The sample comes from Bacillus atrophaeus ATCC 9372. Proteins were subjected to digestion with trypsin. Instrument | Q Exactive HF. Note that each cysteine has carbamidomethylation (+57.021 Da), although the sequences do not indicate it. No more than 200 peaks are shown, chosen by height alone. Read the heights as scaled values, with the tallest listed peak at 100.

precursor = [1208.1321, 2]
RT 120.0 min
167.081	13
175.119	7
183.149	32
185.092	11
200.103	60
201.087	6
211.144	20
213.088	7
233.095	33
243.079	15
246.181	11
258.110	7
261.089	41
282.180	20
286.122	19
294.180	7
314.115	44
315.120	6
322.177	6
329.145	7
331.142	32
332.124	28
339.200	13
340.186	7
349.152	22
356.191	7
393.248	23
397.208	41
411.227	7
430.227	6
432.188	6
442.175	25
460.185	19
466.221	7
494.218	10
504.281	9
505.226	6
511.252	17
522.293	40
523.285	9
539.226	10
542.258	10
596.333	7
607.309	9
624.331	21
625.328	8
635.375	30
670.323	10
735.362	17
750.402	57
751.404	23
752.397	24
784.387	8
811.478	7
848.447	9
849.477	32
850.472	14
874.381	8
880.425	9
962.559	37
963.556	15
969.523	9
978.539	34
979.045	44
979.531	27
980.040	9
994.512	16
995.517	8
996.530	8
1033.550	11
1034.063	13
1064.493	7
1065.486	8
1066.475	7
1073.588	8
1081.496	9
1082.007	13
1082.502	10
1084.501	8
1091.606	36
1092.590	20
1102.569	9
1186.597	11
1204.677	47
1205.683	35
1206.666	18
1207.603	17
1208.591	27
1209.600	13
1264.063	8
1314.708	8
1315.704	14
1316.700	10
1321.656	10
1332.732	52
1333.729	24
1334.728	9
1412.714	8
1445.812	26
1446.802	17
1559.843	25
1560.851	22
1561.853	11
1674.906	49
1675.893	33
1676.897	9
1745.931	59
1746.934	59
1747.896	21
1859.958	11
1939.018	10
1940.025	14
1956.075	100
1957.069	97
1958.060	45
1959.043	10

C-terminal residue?
K, lysine.

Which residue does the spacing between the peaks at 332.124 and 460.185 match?
Delta = 128.061; match: glutamine (Q) (residue mass 128.059).

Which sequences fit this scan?
EMAQPIADNLQLELVDIEFVK
Confidence: confident
Alternative assignments: none in contention

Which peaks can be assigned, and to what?
183.15 (internal-PI-CO); 200.10 (internal-AQ); 211.14 (internal-PI); 233.10 (a2); 243.08 (b2-H2O); 246.18 (y2); 261.09 (b2); 282.18 (internal-PIA); 314.12 (b3-H2O); 315.12 (b3-H2O iso1); 331.14 (internal-MAQ); 332.12 (b3); 339.20 (internal-QPI); 356.19 (internal-NLQ); 393.25 (y3); 397.21 (internal-PIAD); 432.19 (a4); 442.18 (b4-H2O); 460.19 (b4); 504.28 (y4-H2O); 505.23 (internal-DIEF); 511.25 (internal-PIADN); 522.29 (y4); 539.23 (b5-H2O); 624.33 (internal-PIADNL); 625.33 (internal-PIADNL iso1); 635.38 (y5); 670.32 (b6); 750.40 (y6); 751.40 (y6 iso1); 849.48 (y7); 962.56 (y8); 963.56 (y8 iso1); 969.52 (y17-H2O^2+); 978.54 (y17^2+); 979.05 (y17^2+ iso1); 1033.55 (y18-H2O^2+); 1065.49 (b10-H2O); 1066.48 (b10-NH3); 1073.59 (y9-H2O); 1091.61 (y9); 1204.68 (y10); 1205.68 (y10 iso1); 1314.71 (y11-H2O); 1315.70 (y11-NH3); 1316.70 (y11-NH3 iso1); 1332.73 (y11); 1333.73 (y11 iso1); 1334.73 (y11 iso2); 1445.81 (y12); 1559.84 (y13); 1560.85 (y13 iso1); 1561.85 (y13 iso2); 1674.91 (y14); 1745.93 (y15); 1746.93 (y15 iso1); 1939.02 (y17-NH3); 1940.03 (y17-NH3 iso1); 1956.08 (y17); 1957.07 (y17 iso1); 1958.06 (y17 iso2)